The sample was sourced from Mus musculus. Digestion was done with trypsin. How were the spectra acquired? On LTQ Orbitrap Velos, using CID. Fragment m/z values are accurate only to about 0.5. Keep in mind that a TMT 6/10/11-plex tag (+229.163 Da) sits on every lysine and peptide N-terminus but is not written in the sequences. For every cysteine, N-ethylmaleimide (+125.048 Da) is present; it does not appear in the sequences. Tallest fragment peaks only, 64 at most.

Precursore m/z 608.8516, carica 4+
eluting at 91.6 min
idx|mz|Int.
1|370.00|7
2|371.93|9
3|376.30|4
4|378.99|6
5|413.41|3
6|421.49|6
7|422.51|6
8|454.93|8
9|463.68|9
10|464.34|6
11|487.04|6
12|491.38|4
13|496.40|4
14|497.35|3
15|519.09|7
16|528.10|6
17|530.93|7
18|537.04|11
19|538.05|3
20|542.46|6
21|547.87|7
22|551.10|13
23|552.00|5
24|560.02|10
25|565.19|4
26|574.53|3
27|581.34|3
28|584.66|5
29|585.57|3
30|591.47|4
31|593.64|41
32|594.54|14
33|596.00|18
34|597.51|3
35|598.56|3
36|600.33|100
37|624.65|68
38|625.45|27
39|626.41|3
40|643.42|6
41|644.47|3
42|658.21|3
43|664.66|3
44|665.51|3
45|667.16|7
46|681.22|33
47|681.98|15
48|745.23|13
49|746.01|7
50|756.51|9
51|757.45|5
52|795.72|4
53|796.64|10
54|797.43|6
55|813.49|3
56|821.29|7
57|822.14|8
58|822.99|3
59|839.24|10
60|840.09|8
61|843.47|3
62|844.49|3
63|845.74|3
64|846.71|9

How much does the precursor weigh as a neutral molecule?
2431.377 Da; that is (m/z − 1.00728) times 4.

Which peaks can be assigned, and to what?
371.93,y4++
376.30,y1+
537.04,b8++
542.46,b3+
551.10,y7++
560.02,y12+++
593.64,b9++
624.65,y8++
643.42,b4+
681.22,y9++
745.23,y10++
756.51,b5+
757.45,b5+ isotope
796.64,b12++
839.24,y12++
843.47,b6+

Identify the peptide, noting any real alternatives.
1. LAQTLSTQLFQMVHTQK [confident]

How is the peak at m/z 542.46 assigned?
Identity of m/z 542.46: b3+ - the first 3 residues (LAQ), charge 1+.